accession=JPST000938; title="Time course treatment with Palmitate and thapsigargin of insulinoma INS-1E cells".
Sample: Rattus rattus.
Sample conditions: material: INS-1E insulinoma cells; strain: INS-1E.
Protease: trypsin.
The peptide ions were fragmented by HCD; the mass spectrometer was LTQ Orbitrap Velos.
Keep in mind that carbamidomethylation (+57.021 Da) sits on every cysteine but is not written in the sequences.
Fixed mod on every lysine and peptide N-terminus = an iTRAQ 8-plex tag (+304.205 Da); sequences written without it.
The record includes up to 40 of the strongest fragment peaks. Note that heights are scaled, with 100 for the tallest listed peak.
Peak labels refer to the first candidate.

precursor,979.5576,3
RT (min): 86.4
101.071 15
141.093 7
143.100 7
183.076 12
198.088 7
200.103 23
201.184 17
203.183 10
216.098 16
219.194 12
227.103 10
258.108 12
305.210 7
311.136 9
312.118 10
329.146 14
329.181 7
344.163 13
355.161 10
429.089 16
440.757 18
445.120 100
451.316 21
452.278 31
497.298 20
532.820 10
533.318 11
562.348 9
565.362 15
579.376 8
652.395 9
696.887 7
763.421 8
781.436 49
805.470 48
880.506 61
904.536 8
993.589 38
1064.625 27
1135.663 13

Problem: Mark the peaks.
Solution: 451.316 is y1 +K | 579.376 is y2 +Q | 805.470 is y4 +PE | 904.536 is y5 +V | 452.278 is b1 +F | 565.362 is b2 +L | 652.395 is b3 +S | 781.436 is b4 +E | 880.506 is b5 +V | 993.589 is b6 +L | 1064.625 is b7 +A | 1135.663 is b8 +A | 562.348 is y2-NH3 | 763.421 is b4-H2O | 198.088 is int(QS-H2O) | 200.103 is int(AQ) | 216.098 is int(QS) | 227.103 is int(PE) | 258.108 is int(QE) | 311.136 is int(AQE-H2O) | 329.146 is int(AQE) | 329.181 is int(SQL) | 355.161 is int(PEQ) | 101.071 is imm(Q) | 305.210 is intact tag

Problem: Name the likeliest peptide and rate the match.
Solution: FLSEVLAAQEAQSQLLVPEQK
Certainty: confident

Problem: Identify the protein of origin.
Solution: Inositol polyphosphate 5-phosphatase OCRL (Ocrl, D3ZGS3, Rattus norvegicus), residues 110 to 130.

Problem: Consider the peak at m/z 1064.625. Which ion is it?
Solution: At m/z 1064.625 the ion is b7, which denotes the first 7 residues (FLSEVLA), charge 1+.

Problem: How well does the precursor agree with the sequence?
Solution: The m/z calculates to 979.5566, so the error is +1.0 ppm.

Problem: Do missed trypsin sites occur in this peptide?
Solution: It has none.